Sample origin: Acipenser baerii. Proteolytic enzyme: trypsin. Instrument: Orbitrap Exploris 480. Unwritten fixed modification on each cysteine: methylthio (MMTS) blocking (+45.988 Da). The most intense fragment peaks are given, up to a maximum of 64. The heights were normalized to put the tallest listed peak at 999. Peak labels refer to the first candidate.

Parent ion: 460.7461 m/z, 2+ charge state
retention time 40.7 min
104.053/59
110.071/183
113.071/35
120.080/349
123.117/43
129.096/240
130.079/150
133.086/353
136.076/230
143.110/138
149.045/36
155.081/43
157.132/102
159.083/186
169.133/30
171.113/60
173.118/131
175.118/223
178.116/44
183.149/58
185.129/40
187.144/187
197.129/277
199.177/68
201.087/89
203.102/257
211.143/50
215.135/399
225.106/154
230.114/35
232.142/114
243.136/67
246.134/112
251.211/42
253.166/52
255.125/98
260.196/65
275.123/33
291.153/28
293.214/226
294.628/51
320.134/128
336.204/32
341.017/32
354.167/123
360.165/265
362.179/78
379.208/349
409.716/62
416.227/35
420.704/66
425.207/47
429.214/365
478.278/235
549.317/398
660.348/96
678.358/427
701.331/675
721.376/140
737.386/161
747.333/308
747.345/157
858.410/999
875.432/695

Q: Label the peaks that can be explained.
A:
* 175.118 = y1 +R
* 232.142 = y2 +G
* 379.208 = y3 +F
* 478.278 = y4 +V
* 549.317 = y5 +A
* 678.358 = y6 +E
* 243.136 = b2 +EL
* 362.179 = y3-NH3
* 660.348 = y6-H2O
* 354.167 = b3-H2O
* 425.207 = b4-H2O
* 215.135 = a2
* 120.080 = Imm-F

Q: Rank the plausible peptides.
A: ELEAVFGR
Estimated probability: 99%

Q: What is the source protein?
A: Dual specificity mitogen-activated protein kinase kinase 2 (MAP2K2, A0AAD8CK23, Acipenser oxyrinchus), residues 276 to 283.